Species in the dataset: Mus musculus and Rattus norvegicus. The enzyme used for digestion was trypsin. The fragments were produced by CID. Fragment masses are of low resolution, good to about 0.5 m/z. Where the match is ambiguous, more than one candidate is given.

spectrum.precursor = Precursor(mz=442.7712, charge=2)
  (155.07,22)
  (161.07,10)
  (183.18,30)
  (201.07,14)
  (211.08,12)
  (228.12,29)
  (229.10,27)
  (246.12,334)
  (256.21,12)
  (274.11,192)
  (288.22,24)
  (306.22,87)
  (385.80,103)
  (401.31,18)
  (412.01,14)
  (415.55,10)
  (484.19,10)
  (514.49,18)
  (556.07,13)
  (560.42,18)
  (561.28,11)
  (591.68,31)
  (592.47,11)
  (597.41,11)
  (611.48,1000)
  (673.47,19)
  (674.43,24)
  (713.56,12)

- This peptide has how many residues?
  Residues: 7.

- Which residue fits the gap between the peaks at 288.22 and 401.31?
  The spacing comes out at 113.09. That corresponds to leucine or isoleucine (L/I), residue mass 113.08.

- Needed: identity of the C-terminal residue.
  Arginine, symbol R.

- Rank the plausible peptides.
  C[Carbamidomethyl]LPLILR
ID confidence: 99%

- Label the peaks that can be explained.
  288.22 (y2); 401.31 (y3); 611.48 (y5); 306.22 (y5^2); 274.11 (b2); 597.41 (b5); 246.12 (a2)

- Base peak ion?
  The peak at m/z 611.48 is assigned to y5, which represents the last 5 residues (PLILR), charge 1+.

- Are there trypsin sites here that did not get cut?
  Zero.